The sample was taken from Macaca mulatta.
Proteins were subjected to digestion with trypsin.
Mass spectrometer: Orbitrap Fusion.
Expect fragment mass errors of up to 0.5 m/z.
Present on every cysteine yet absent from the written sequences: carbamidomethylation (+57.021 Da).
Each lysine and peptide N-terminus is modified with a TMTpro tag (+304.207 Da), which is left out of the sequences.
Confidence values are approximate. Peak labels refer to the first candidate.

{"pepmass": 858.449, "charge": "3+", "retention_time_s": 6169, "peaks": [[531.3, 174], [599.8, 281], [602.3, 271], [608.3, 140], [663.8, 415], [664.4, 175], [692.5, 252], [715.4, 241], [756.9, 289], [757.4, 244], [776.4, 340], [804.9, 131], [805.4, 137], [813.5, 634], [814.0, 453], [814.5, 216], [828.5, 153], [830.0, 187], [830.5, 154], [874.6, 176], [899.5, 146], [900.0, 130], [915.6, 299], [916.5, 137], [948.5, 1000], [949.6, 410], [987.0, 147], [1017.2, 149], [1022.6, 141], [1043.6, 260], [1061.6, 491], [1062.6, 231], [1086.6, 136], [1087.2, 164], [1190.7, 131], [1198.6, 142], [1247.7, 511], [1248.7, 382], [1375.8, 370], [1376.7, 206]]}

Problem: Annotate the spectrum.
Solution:
ion	m/z
y4	531.3
b9++	599.8
y5	602.3
b10++	663.8
b11++	692.5
y6	715.4
y13++ or b12-H2O++	756.9
b5	776.4
a6	805.4
y14++	813.5
y7	828.5
b13++	830.0
y16++	899.5
y8	915.6
y8 13C	916.5
b7	948.5
b7 13C	949.6
y9	1043.6
b8	1061.6
b8 13C	1062.6
b18++	1086.6
y10	1190.7
b9	1198.6
y11	1247.7
y11 13C	1248.7
y12	1375.8
y12 13C	1376.7

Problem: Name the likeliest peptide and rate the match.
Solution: IGGEDGDIHQGFQSLLAEINR
Certainty: very high
Alternatives: n/a

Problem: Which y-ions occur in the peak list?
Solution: y4, y5, y6, y7, y8, y9, y10, y11, y12, y14 and y16.